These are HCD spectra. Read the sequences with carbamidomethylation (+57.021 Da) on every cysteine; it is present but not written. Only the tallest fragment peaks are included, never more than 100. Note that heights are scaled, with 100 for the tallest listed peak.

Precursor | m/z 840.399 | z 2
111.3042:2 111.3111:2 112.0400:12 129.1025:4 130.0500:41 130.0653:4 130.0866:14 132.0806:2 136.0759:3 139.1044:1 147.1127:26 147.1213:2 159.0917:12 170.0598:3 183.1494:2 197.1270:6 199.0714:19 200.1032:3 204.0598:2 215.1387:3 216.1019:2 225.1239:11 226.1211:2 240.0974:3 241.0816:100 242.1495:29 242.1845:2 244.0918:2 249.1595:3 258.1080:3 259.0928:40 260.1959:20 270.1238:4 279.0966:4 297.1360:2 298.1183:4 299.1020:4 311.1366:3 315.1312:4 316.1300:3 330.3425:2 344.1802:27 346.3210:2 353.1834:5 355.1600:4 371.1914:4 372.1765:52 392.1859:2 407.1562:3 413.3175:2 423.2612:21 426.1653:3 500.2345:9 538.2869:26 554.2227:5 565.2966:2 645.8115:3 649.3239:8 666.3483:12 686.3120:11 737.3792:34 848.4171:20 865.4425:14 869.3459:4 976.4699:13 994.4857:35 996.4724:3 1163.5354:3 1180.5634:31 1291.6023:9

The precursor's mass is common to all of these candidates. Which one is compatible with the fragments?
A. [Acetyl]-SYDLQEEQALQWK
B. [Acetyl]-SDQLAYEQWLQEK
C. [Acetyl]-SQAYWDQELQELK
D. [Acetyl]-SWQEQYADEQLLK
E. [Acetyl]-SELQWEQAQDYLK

The answer is E. Matching b and y ions: 2 for A, 2 for B, 4 for C, 4 for D and 14 for E.

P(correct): 0.99
Peak assignments:
mz,ion
129.1025,y1-H2O
130.0500,b1
130.0866,y1-NH3
136.0759,Y immonium
147.1127,y1
159.0917,W immonium
200.1032,QA internal
240.0974,EQ-H2O internal
241.0816,b2-H2O
242.1495,LQ internal
242.1845,y2-H2O
244.0918,QD internal
258.1080,EQ internal
259.0928,b2
260.1959,y2
279.0966,DY internal
298.1183,WE-H2O internal
315.1312,AQD internal
316.1300,WE internal
344.1802,a3
353.1834,ELQ-H2O internal
371.1914,ELQ internal
372.1765,b3
407.1562,QDY internal
423.2612,y3
500.2345,b4
538.2869,y4
645.8115,y10-H2O(2+)
649.3239,y5-NH3
666.3483,y5
686.3120,b5
737.3792,y6
848.4171,y7-NH3
865.4425,y7
976.4699,y8-H2O
994.4857,y8
1163.5354,y9-NH3
1180.5634,y9
1291.6023,y10-NH3